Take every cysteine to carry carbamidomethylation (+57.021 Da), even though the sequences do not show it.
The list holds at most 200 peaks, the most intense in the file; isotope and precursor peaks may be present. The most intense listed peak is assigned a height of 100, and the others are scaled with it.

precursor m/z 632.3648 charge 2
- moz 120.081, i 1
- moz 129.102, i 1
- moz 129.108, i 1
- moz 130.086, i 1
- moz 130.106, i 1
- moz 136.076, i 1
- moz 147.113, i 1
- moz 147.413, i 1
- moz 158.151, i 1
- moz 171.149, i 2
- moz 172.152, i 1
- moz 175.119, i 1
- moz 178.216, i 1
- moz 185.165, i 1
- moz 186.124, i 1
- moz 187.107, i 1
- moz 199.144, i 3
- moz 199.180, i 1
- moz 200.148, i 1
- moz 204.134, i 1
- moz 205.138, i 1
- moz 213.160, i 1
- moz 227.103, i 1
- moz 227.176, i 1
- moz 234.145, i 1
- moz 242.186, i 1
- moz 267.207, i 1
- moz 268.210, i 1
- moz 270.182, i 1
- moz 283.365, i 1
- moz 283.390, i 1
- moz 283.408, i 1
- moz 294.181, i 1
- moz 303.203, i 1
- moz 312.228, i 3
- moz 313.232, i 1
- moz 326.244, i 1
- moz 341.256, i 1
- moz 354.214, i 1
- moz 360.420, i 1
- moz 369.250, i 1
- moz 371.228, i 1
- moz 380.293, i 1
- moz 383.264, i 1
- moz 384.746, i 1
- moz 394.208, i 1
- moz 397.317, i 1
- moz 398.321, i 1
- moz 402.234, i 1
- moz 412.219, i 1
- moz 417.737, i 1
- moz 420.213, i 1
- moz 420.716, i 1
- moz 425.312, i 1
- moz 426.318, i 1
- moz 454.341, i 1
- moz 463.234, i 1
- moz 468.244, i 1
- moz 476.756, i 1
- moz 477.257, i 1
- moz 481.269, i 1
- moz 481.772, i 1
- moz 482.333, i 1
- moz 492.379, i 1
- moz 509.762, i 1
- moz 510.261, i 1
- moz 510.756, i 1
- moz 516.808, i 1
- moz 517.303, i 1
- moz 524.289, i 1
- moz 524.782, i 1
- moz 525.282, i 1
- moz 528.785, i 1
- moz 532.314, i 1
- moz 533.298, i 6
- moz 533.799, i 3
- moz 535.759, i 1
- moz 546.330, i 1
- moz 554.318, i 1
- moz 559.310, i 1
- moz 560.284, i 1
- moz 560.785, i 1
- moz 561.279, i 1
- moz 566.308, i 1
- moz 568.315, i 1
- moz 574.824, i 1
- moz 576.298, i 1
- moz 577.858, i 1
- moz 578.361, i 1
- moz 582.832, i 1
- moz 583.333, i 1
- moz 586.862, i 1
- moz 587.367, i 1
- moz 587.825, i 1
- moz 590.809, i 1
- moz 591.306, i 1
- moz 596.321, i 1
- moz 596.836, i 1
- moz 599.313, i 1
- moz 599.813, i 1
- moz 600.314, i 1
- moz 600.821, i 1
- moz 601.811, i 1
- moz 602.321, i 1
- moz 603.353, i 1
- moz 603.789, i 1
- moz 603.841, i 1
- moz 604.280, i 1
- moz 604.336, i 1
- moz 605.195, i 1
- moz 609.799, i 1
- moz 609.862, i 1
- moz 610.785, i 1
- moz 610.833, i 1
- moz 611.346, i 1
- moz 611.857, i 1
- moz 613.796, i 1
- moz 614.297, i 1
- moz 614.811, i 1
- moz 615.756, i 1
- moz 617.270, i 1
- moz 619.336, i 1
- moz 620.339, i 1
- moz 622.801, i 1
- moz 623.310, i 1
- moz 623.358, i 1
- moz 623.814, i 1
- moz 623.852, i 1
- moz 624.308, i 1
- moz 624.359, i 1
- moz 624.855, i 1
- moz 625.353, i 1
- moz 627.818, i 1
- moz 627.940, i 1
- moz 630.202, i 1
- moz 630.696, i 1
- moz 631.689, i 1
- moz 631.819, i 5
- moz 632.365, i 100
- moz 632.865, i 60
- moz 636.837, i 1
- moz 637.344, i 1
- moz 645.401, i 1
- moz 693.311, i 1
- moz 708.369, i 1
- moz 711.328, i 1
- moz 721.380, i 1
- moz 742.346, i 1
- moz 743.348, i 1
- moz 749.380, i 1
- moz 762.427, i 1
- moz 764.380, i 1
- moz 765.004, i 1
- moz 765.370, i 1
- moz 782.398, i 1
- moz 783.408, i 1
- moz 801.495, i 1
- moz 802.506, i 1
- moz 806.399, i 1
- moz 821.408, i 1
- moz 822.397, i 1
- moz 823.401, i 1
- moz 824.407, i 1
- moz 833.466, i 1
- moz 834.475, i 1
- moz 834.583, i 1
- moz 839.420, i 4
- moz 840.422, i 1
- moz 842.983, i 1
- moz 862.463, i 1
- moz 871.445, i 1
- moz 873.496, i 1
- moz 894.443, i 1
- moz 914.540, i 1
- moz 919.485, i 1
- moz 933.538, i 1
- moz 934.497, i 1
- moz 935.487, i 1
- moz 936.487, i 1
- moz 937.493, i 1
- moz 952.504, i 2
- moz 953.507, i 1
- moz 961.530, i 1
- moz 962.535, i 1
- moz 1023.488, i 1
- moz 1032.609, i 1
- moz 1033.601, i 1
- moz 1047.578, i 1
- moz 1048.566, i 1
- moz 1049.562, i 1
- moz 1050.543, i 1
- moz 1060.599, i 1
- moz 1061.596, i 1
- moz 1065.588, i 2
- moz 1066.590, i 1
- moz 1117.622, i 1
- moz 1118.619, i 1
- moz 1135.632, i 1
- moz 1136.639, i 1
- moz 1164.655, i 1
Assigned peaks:
precursor++ 632.365
precursor++ isotope 632.865
y9++ 533.298
y7 839.420
b2 199.144
b3 312.228
y9++ isotope 533.799
y8 952.504
y9 1065.588
a2 171.149
y8++ 476.756
y10++ 582.832
y7 isotope 840.422
y2 204.134
y9 isotope 1066.590
b9 1060.599
y8 isotope 953.507
y10++ isotope 583.333
y6 782.398
y1-H2O 129.102
y8++ isotope 477.257
y1 147.113
b4 425.312
b10 1117.622
y5 619.336
b9 isotope 1061.596
b3 isotope 313.232
a4 397.317
precursor-NH3++ 623.852
precursor-H2O++ 623.358
b10 isotope 1118.619
b8 961.530
y7-NH3 822.397
y6 isotope 783.408
y2-H2O 186.124
b2 isotope 200.148
b5 482.333
internal IL-CO 199.180
y1-NH3 130.086
y4 463.234
y7++ 420.213
b7 801.495
internal VIL 326.244
internal IL 227.176
a9 1032.609
y3 303.203
y9-NH3 1048.566
precursor-NH3++ isotope 624.359
a2 isotope 172.152
internal VILG 383.264
y9-NH3++ 524.782
y7++ isotope 420.716
b8++ 481.269
a5 454.341
precursor-NH3++ 2nd isotope 624.855
internal VI 213.160
immonium Y 136.076
y5 isotope 620.339
y10 1164.655
y7-NH3 isotope 823.401
y7-NH3 2nd isotope 824.407
y9-NH3 isotope 1049.562
y9-NH3++ isotope 525.282
b8 isotope 962.535
y2 isotope 205.138
b6 645.401
a8 933.538
precursor-NH3++ 3rd isotope 625.353
b10++ 559.310
b4 isotope 426.318
y6-NH3 765.370
a4 isotope 398.321
y2-NH3 187.107
y8-NH3++ 468.244
internal VI-CO 185.165
b8++ isotope 481.772
y1-H2O isotope 130.106
What it could be: {"VVILGYRCVGK": "99%"}
PTMs: only the fixed ones | Calculated monoisotopic mass: 1262.7169 Da | Error: -1.5 ppm | Explained intensity: 94% | Observed mass: 1262.715 Da | Order not shown by the fragments: none

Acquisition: The peptide ions were fragmented by HCD. Sample: chemically synthesised peptides.